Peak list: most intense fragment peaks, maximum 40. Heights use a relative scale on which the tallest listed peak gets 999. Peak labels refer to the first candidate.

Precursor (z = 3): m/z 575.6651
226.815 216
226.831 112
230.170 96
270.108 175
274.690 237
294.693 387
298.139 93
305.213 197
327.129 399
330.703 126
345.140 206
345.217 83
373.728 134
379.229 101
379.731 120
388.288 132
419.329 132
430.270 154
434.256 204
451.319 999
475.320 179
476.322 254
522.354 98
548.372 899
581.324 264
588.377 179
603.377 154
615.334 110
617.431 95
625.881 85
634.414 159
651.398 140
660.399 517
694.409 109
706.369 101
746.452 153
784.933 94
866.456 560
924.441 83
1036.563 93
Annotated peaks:
| m/z | ion |
|---|---|
| 451.319 | y1 +K[+304.2071] |
| 588.377 | y2 +H |
| 294.693 | y2++ |
| 345.217 | y3++ +T |
| 746.452 | y4 +G |
| 373.728 | y4++ |
| 430.270 | y5++ +I |
| 434.256 | b1 +[+304.2071]-E |
| 581.324 | b2 +F |
| 694.409 | b3 +L |
| 866.456 | b5 +GD |
| 1036.563 | b7 +IG |
| 305.213 | tag ion |
Plausible peptides:
#1 [+304.2071]-EFLGDIGTHK[+304.2071] (prob. 99%)
Modifications: a TMTpro tag on the N-terminus and a TMTpro tag on K10
Theoretical neutral mass: 1723.9754 Da
Matched intensity: 41%
Bond coverage: 8 of 9
Protein: Putative Flp pilus-assembly TadG-like N-terminal domain-containing protein (Bd0148, Q6MRD9)
Protein's organism: Bdellovibrio bacteriovorus
Stretches of unproven order: G4-D5

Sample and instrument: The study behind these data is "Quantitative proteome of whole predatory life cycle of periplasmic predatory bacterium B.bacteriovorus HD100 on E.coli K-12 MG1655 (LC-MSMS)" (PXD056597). The analysed material came from Bdellovibrio bacteriovorus HD100. The sample: strain: HD100 and K-12 MG1655; material: cell pellet; genotype: wild type; medium: Ca/HEPES buffer. The proteins underwent trypsin digestion. Measurements were performed with Orbitrap Fusion Lumos as the instrument.